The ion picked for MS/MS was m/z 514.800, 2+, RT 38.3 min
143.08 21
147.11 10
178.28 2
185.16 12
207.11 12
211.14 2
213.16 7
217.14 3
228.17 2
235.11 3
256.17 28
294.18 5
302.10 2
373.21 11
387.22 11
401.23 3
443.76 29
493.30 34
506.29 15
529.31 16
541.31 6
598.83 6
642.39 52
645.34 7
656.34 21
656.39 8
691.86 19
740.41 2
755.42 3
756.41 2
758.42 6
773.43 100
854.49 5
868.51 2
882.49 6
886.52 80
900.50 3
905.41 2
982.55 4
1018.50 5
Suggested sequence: [Carbamyl]-VLMLRPEK, 80% / something else, 20%
Neutral mass: 1027.585 Da
Matched peaks:
y6 773.43
y7 886.52
y5 642.39
y7^2 443.76
b2 256.17
b1 143.08
y4 529.31
precursor-17^2 506.29
y6^2 387.22
y3 373.21
y1 147.11
b5 656.39
b7 882.49
a7 854.49
y6-18 755.42
internal-MLR 401.23
y6-17 756.41
a2 228.17
y7-18 868.51

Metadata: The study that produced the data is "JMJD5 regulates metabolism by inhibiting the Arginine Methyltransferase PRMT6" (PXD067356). The study's record names Homo sapiens and Mus musculus. Experimental condition: genotype: JMJD5 wild type. Protease used: trypsin. Spectra were recorded on Orbitrap Fusion Lumos using HCD fragmentation.